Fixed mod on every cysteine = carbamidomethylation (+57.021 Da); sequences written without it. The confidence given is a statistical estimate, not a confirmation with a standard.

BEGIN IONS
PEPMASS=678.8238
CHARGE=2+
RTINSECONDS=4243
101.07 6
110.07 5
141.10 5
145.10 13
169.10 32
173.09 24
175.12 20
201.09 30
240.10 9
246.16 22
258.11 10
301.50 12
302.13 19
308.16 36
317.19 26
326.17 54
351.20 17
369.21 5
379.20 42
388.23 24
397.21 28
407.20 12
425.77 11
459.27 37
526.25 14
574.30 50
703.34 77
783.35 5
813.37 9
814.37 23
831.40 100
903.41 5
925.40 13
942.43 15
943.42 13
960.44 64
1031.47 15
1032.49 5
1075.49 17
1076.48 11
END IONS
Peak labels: y8 at 831.40; y7 at 703.34; y9 at 960.44; b3 at 326.17; y6 at 574.30; b4-H2O at 379.20; y5 at 459.27; b3-H2O at 308.16; internal AE at 201.09; b4 at 397.21; y3 at 317.19; y4 at 388.23; internal TA at 173.09; y8-NH3 at 814.37; y2 at 246.16; y1 at 175.12; internal TAE at 302.13; y10 at 1031.47; y9-H2O at 942.43; b5 at 526.25; y9-NH3 at 943.42; internal TA-CO at 145.10; y8-H2O++ at 407.20; internal EQ at 258.11; internal EQ-H2O at 240.10; imm. Q at 101.07; a4 at 369.21; b7 at 783.35
Top hit: (-17.03)-QLTAEQEDAAAAR
Confidence: 0.99
Error: +1.0 ppm
Matched intensity: 85%
Backbone bonds with an ion: 10 of 12
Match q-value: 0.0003
Residues whose order the peaks leave open: Q1-T3

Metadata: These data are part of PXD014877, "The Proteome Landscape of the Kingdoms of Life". Sample details: organism: Gallus gallus; fraction: high-pH fraction 7. The digesting enzyme was trypsin. Fragmentation was carried out by HCD, with Q Exactive as the instrument.